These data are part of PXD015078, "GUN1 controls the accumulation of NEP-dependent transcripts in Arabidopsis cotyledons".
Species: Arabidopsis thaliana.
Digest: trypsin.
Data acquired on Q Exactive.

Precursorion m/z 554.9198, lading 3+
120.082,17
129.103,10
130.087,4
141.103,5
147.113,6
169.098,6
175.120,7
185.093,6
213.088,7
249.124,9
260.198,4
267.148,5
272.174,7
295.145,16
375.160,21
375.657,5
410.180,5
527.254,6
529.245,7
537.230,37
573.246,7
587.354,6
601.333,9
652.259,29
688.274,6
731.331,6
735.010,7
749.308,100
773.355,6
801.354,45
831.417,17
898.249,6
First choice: IDYHSNAIPDMAC(cam)R
Probability correct: 0.90
Theoretical neutral mass: 1661.7290 Da | Intensity explained: 61% | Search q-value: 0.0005 | Observed mass: 1661.738 Da | Residues the ladder does not order: I1-H4, S5-A7, M11-C13
Peaks accounted for:
| m/z | ion |
|---|---|
| 175.120 | y1 |
| 537.230 | y4 |
| 652.259 | y5 |
| 749.308 | y6 |
| 375.160 | y6^2 |
| 529.245 | b4 |
| 801.354 | b7 |
| 185.093 | int PD-28 |
| 213.088 | int PD |
| 410.180 | int HSNA |